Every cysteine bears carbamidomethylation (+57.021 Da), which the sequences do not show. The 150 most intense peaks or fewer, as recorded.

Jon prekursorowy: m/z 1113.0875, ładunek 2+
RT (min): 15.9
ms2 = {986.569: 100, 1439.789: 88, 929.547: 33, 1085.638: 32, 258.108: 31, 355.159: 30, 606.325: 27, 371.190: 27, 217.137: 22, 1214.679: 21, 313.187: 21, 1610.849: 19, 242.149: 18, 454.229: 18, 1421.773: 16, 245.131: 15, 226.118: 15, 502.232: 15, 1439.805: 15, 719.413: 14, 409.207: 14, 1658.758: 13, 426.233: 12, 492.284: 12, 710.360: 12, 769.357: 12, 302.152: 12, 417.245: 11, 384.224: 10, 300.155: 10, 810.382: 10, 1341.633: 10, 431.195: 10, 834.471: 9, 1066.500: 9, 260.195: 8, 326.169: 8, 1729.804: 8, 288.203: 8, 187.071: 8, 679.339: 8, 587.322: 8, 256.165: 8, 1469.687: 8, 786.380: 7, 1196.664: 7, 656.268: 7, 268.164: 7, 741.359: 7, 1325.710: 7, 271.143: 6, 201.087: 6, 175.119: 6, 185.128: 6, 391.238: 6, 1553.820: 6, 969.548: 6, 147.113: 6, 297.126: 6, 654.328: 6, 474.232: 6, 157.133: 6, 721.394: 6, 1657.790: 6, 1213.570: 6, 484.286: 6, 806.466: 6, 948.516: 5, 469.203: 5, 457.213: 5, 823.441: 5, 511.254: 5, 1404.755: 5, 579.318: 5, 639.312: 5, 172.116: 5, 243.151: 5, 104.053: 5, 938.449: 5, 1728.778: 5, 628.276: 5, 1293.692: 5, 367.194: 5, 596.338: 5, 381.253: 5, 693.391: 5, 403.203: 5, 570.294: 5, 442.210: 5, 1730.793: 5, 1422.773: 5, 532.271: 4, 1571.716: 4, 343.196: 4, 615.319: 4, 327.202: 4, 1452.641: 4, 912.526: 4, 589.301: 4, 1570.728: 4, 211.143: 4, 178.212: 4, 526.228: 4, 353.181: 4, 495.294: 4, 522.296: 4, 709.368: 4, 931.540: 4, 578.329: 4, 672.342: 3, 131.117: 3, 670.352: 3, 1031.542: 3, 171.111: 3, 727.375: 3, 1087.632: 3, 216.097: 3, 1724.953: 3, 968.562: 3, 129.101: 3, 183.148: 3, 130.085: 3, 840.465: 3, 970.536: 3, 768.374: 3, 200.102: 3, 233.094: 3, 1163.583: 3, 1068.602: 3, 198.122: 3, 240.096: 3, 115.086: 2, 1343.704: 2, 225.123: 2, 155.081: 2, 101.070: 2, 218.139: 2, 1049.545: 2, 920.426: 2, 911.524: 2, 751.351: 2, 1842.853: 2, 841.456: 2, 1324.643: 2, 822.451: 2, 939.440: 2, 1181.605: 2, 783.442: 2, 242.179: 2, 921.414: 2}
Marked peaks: [(101.070, "Q immonium"), (104.053, "M immonium"), (129.101, "y1-H2O"), (130.085, "y1-NH3"), (147.113, "y1"), (155.081, "int GP"), (157.133, "int AL-CO"), (171.111, "int LG"), (183.148, "int PL-CO"), (185.128, "int AL"), (187.071, "int GE"), (198.122, "int PQ-CO"), (201.087, "int EA"), (211.143, "int PL"), (216.097, "int NT"), (217.137, "a2"), (218.139, "a2 M+1"), (226.118, "int PQ"), (233.094, "int TM"), (240.096, "int QE-H2O"), (242.149, "int ALG"), (243.151, "int ALG M+1"), (245.131, "b2"), (258.108, "int QE"), (260.195, "y2"), (268.164, "int GPL"), (300.155, "int LGE"), (302.152, "b3"), (355.159, "int PQE"), (371.190, "int LGEA"), (391.238, "y3"), (403.203, "a4"), (431.195, "b4"), (454.229, "int PQEV"), (469.203, "int NPQE"), (492.284, "y4"), (502.232, "b5"), (511.254, "int PQEVG"), (587.322, "a6"), (589.301, "y5-NH3"), (606.325, "y5"), (615.319, "b6"), (654.328, "b7-H2O"), (672.342, "b7"), (719.413, "y6"), (768.374, "b8-H2O"), (769.357, "b8-NH3"), (786.380, "b8"), (912.526, "y8-NH3"), (929.547, "y8"), (968.562, "y9-H2O"), (969.548, "y9-NH3"), (986.569, "y9"), (1068.602, "y10-NH3"), (1085.638, "y10"), (1196.664, "y11-H2O"), (1214.679, "y11"), (1325.710, "y12-NH3"), (1421.773, "y13-H2O"), (1422.773, "y13-H2O M+1"), (1439.789, "y13"), (1553.820, "y14"), (1610.849, "y15")]
Top hit: MLGEALGNPQEVGPLLNTMIK
Reliability: 0.99
Other contenders: n/a
Modified residues: none
Theoretical neutral mass: 2224.1596 Da
Bonds covered: 17 of 20
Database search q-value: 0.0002

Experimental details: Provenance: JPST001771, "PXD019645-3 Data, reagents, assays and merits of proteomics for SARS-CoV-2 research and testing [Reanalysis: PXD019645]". Sample conditions: material: cells. Digestion of the proteins employed trypsin. Acquired on Orbitrap Fusion Lumos.